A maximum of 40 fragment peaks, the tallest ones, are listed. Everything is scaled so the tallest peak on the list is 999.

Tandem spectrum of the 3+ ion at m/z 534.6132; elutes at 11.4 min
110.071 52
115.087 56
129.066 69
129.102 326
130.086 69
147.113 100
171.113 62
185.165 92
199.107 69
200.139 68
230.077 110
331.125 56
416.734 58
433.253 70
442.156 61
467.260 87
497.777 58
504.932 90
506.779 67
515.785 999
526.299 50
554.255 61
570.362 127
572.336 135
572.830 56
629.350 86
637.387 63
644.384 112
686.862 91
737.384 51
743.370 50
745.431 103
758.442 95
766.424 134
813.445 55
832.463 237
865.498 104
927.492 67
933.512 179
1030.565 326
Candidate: AGTDNLPTSTGVRGQK
Conf.: confident
Modified residues: none | Elemental formula: C65H112N22O25 | Mass error: +0.5 ppm | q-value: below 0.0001 | Protein: Cytochrome-c peroxidase (Amuc_1091, B2UR32) | Location: 200-215 | Protein's organism: Akkermansia muciniphila | Order not shown by the fragments: A1-G2, N5-L6, G11-Q15
Annotation: y1 147.113; y6 644.384; y7 745.431; y8 832.463; y8++ 416.734; y9 933.512; y9++ 467.260; y10 1030.565; y10++ 515.785; y12++ 629.350; y13++ 686.862; y14++ 737.384; b2 129.066; y1-H2O 129.102; y1-NH3 130.086; y10-H2O++ 506.779; b5-NH3 442.156; b6-H2O 554.255; int PT-CO 171.113; int PT 199.107; int DN 230.077; int TDN 331.125

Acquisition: organism=Akkermansia muciniphila ATCC BAA-835. Conditions of this sample: strain: MucT (ATCC BAA-835); material: cells; medium: basal medium; treatment: vehicle control; time: 21 h. Digested with trypsin. Precursors were fragmented using HCD; instrument: Orbitrap Exploris 480.